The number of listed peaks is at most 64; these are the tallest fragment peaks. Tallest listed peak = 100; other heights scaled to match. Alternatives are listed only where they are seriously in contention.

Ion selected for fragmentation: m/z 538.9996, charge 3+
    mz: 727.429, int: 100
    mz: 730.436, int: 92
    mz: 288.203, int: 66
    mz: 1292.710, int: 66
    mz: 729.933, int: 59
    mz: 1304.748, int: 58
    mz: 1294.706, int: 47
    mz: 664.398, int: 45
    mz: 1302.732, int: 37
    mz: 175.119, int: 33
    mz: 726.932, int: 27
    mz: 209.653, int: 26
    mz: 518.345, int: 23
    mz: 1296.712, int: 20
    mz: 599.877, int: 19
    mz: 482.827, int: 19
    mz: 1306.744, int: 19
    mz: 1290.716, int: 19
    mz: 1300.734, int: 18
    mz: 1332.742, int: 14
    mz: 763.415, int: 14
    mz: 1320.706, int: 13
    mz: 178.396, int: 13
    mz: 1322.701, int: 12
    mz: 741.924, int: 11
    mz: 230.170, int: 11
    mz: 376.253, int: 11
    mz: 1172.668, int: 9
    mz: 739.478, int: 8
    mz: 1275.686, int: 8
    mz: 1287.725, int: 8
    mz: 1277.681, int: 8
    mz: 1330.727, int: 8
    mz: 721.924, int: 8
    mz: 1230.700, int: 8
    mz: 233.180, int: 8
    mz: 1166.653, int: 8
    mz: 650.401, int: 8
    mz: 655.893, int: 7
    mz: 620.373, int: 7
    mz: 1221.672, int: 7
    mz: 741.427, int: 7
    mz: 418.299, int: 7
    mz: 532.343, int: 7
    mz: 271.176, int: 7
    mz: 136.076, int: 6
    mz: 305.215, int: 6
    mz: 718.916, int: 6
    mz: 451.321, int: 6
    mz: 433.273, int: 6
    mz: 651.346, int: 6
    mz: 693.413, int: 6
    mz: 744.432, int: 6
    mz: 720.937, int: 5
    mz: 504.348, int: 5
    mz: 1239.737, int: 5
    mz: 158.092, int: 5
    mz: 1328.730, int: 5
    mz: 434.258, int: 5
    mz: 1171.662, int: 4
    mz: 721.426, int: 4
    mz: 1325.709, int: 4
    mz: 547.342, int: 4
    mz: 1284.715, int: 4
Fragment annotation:
| m/z | ion |
|---|---|
| 175.119 | y1+ +R |
| 288.203 | y2+ +L |
| 651.346 | y5+ +AYE |
| 1239.737 | y8+ +GVK[TMTpro] |
| 620.373 | y8++ |
| 376.253 | b1+ +[TMTpro]-A |
| 433.273 | b2+ +G |
| 532.343 | b3+ +V |
| 482.827 | b4++ +K[TMTpro] |
| 518.345 | b5++ +A |
| 599.877 | b6++ +Y |
| 664.398 | b7++ +E |
| 720.937 | b8++ +L |
| 158.092 | y1-NH3+ |
| 271.176 | y2-NH3+ |
| 504.348 | a3+ |
| 136.076 | immonium Y |
| 305.215 | cleaved tag |
Best match: [TMTpro]-AGVK[TMTpro]AYELR
Certainty: 99%
Mods: a TMTpro tag on the N-terminus and a TMTpro tag on K4 | Calculated monoisotopic mass: 1613.9750 Da | Error: +1.2 ppm | Source protein: Large ribosomal subunit protein uL29A (RPL35A, P0CX84) | Organism: Saccharomyces cerevisiae

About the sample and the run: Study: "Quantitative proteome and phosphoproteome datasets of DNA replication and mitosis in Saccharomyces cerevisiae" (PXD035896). The sample derives from Saccharomyces cerevisiae. For digestion, trypsin was used. These are HCD spectra.